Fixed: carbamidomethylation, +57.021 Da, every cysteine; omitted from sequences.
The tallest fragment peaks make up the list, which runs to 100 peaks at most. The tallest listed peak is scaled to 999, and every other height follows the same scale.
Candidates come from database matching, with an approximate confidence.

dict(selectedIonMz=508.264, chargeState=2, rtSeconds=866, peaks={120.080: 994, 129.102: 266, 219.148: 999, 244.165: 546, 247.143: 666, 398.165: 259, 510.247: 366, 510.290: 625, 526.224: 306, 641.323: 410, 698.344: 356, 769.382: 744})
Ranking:
* VFAGPANDPK (0.90)
Formula: C46H70N12O14
Bond coverage: 4 of 9
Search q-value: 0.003
Measured neutral mass: 1014.513 Da
Fragment ions: 120.08 = imm(F); 129.10 = y_1-H2O+; 219.15 = a_2+; 244.17 = y_2+; 247.14 = b_2+; 398.17 = int(PAND); 641.32 = y_6+; 698.34 = y_7+; 769.38 = y_8+

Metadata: Metaproteomic analysis of biological traces recovered from historical garments to identify proteins from humans, microbes and other organisms. Thirteen textile samples were analysed. Recorded for this sample: material: biological traces on historical clothing; extract: SDS-PAGE single band, trypsin digest. The proteins were cleaved with trypsin. Data were collected on Orbitrap Astral.